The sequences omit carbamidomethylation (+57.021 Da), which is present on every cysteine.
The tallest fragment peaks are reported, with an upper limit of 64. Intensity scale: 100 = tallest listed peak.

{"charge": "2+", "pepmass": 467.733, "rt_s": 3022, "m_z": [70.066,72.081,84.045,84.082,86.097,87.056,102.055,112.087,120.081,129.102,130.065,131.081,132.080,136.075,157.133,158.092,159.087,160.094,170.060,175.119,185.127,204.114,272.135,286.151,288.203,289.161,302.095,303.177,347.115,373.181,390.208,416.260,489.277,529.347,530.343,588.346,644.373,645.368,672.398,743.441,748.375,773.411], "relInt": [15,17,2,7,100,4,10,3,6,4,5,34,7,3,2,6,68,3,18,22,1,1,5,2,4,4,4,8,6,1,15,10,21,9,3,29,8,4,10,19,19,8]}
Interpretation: WCVVTGGR (0.99)
Modifications: only the fixed ones; Matched intensity: 28%; Bonds covered: 6 of 7; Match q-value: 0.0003; Order taken from the database: none
Fragment annotation: y6 (588.346), y1 (175.119), y5 (489.277), y7 (748.375), imm. V (72.081), y4 (390.208), y1-17 (158.092), b2 (347.115), y3-17 (272.135), y3 (289.161), imm. R-17 (112.087), y4-17 (373.181)

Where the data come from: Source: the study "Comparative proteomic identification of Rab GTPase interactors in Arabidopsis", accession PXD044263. The analysed material came from Arabidopsis thaliana. Recorded for this sample: strain: Col-0; material: roots; treatment: naphthyl acetic acid; dose: 5 µM; time: 3 days after treatment (17 days growth); medium: 0.3x Murashige and Skoog, 1% sucrose, liquid; extract: anti-GFP co-immunoprecipitation of crosslinked microsomes. The digest was prepared with trypsin. MS instrument: Q Exactive.